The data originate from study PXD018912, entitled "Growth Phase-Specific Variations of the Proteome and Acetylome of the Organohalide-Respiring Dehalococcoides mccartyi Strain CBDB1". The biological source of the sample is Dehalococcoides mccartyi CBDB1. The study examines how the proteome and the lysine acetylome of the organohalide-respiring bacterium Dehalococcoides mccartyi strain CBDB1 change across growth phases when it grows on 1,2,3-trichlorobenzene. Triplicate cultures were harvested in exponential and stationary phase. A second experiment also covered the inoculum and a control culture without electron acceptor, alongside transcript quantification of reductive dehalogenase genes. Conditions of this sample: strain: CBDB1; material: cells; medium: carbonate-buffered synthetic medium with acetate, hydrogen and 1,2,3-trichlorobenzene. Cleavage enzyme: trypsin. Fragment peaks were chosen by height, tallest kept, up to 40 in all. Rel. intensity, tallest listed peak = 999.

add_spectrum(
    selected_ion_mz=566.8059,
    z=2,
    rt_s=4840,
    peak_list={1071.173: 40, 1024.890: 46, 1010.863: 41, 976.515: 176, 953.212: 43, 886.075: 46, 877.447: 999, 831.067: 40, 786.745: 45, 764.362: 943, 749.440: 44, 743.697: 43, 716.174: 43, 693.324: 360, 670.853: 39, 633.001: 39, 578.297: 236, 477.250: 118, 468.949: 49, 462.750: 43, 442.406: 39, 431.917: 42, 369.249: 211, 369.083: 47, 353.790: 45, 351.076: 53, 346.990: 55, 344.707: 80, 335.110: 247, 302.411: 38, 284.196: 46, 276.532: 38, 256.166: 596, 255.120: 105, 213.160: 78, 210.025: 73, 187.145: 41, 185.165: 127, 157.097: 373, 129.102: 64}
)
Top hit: (carb)-LVIADTGC(cam)LK (0.90)
PTMs: carbamylation on the N-terminus and carbamidomethylation on C8
Bonds covered: 6 of 9
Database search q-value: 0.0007
Organism: Dehalococcoides mccartyi
Interpreted peaks:
y8 877.447
y7 764.362
b2 256.166
b1 157.097
y6 693.324
y5 578.297
b3 369.249
y9 976.515
internal-VI-CO 185.165
y4 477.250
internal-VI 213.160
a1 129.102
internal-VIA 284.196